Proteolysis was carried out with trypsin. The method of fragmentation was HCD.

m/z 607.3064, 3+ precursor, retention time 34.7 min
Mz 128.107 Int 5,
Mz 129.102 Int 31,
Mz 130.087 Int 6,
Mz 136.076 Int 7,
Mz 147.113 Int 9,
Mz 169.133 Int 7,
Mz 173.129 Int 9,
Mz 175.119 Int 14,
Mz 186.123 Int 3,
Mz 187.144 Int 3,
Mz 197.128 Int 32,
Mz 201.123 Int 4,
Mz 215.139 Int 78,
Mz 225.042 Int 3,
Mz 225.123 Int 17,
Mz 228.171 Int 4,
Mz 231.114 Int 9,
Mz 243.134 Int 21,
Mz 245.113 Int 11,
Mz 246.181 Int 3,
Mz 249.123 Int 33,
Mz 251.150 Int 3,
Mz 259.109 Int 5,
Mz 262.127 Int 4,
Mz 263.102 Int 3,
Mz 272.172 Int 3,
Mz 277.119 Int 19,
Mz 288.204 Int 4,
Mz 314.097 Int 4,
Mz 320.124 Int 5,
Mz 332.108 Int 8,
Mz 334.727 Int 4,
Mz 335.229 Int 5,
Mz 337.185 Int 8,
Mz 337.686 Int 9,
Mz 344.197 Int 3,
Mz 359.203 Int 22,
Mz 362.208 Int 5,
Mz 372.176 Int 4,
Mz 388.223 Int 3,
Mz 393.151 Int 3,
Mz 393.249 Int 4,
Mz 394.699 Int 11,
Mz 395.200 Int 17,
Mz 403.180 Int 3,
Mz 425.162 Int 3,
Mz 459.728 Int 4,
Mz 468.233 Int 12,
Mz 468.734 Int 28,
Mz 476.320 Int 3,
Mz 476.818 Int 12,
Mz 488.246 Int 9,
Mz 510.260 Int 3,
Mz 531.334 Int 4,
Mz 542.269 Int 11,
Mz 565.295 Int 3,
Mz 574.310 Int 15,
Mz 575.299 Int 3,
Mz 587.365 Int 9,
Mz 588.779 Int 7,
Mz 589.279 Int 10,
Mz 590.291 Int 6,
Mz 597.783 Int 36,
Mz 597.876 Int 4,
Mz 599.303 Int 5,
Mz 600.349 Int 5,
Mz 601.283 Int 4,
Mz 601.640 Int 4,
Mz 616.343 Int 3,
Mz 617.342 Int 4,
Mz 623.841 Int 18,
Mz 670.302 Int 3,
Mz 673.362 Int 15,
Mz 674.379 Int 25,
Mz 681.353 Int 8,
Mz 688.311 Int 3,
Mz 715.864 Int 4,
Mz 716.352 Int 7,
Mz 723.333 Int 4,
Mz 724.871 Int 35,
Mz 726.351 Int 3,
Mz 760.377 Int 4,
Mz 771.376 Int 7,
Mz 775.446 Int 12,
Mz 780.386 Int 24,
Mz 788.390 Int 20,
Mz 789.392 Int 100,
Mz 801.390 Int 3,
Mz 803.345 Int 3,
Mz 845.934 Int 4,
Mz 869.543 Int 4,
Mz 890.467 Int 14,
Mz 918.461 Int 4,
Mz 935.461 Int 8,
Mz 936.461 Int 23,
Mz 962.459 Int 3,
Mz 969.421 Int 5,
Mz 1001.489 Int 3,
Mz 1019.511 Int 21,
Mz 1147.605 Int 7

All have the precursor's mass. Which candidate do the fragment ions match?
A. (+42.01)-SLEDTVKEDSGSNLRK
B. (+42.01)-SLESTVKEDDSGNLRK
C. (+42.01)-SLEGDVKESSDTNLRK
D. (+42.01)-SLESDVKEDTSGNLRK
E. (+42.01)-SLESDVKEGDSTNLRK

D

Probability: 85%
Assignments: 129.102: y1-H2O | 130.087: y1-NH3 | 147.113: y1 | 215.139: a2 | 225.123: b2-H2O | 228.171: int VK | 243.134: b2 | 314.097: int ESD-H2O | 332.108: int ESD | 372.176: b3 | 388.223: y7 2+ | 510.260: y9 2+ | 574.310: y10 2+ | 587.365: y5 | 623.841: y11 2+ | 681.353: y12 2+ | 715.864: y13-H2O 2+ | 716.352: y13-NH3 2+ | 724.871: y13 2+ | 775.446: y7 | 780.386: y14-H2O 2+ | 789.392: y14 2+ | 845.934: y15 2+ | 890.467: y8 | 1019.511: y9 | 1147.605: y10